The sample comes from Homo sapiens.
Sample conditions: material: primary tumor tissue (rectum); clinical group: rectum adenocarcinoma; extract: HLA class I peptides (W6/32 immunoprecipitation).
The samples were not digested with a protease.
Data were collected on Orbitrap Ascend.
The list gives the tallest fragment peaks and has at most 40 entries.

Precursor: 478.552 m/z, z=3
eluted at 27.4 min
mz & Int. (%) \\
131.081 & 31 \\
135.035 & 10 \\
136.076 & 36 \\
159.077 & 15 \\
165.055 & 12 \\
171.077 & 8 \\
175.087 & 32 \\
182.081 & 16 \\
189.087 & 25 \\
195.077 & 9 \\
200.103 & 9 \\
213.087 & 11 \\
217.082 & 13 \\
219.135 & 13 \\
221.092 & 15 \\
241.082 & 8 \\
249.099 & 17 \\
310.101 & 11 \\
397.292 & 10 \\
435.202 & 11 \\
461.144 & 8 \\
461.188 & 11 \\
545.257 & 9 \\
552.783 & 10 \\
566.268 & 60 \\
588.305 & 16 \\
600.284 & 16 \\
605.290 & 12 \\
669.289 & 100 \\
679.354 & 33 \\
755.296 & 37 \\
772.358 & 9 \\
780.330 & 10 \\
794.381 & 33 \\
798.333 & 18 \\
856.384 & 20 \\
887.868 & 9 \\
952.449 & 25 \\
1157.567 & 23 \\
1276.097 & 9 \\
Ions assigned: y4 566.268 | b7 755.296 | immonium Y 136.076 | y5 679.354 | y6 794.381 | internal SA-CO 131.081 | a2 189.087 | y8 952.449 | y1 182.081 | y10-H2O^2 600.284 | internal SA 159.077 | b2 217.082 | y3-NH3 435.202 | y9^2 545.257
Candidate peptides:
  SEQHSADLNRNY (confidence 99%)
Elemental formula: C58H88N20O23; Intensity explained: 46%; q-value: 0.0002; Precursor neutral mass: 1432.634 Da